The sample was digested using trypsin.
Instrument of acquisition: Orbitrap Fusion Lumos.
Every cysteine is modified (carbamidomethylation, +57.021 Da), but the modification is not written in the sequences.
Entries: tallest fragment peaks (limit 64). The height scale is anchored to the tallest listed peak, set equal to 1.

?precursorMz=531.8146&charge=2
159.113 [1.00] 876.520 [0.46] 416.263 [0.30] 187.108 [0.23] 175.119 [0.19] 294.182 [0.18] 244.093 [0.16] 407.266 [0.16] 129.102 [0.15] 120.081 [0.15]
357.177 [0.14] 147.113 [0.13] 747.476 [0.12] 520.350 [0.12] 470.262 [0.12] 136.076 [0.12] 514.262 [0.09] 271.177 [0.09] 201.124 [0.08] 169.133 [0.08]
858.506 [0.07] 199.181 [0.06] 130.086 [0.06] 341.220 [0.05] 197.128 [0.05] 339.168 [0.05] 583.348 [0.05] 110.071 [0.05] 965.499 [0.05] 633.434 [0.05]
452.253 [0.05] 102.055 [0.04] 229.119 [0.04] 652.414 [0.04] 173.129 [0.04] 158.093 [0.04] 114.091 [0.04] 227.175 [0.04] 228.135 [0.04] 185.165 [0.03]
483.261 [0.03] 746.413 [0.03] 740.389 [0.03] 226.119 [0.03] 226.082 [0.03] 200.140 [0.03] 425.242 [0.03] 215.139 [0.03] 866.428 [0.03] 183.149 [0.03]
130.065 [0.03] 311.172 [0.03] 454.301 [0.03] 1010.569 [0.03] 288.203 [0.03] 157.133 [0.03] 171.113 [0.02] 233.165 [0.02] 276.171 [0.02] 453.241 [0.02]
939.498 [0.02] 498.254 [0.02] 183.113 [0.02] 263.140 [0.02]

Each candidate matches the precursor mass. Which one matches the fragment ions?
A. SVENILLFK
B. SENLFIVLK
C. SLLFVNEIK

Select A (SVENILLFK). Matches among the b and y ions: 8 for A, 1 for B and 2 for C.

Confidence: 0.99
Interpreted peaks:
102.055,immonium E
120.081,immonium F
129.102,y1-H2O
130.086,y1-NH3
147.113,y1
159.113,a2
187.108,b2
199.181,internal-IL-CO
200.140,internal-NI-CO
201.124,internal-VE-CO
226.082,internal-EN-H2O
227.175,internal-IL
228.135,internal-NI
229.119,internal-VE
244.093,internal-EN
276.171,y2-H2O
294.182,y2
339.168,internal-ENI-H2O
341.220,internal-NIL
357.177,internal-ENI
407.266,y3
454.301,internal-NILL
470.262,internal-ENIL
520.350,y4
633.434,y5
747.476,y6
858.506,y7-H2O
876.520,y7